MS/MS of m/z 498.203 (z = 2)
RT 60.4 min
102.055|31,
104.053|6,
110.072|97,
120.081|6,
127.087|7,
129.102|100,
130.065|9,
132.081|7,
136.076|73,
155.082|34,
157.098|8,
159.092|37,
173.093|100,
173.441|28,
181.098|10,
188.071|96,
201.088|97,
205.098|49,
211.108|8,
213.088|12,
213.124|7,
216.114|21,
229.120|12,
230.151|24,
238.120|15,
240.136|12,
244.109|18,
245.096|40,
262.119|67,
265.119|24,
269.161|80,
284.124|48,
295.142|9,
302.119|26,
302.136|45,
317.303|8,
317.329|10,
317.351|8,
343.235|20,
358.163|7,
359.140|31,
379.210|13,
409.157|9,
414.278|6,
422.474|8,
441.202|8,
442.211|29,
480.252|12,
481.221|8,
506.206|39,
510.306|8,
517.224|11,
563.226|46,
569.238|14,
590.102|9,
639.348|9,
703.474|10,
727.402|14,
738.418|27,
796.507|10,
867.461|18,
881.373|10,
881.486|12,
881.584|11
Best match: AETMGPM[Oxidation]GW (95%)
PTMs: oxidation on M7; Chemical formula: C42H62N10O14S2; Intensity explained: 41%; Cleavages seen: 7 of 8; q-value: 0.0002; Protein: Protein POLR1D, isoform 2 (POLR1D, P0DPB5); Location: 26-34; Organism: Homo sapiens; Order taken from the database: A1-E2
Identified fragments: imm E (102.055); imm M (104.053); imm W (159.092); a2 (173.093); b2 (201.088); y1 (205.098); y2-H2O (244.109); y2 (262.119); b3-H2O (284.124); internal-GPM[Oxidation] (302.119); b3 (302.136); internal-GPM[Oxidation]G (359.140); y3 (409.157); y4-CH4SO (442.211); y4 (506.206); y5 (563.226); b6-H2O (569.238)

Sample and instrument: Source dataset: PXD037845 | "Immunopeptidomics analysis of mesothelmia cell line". The biological material was derived from Homo sapiens. Peptides analyzed as is, no protease digest. The experiment used Orbitrap Fusion as its mass spectrometer.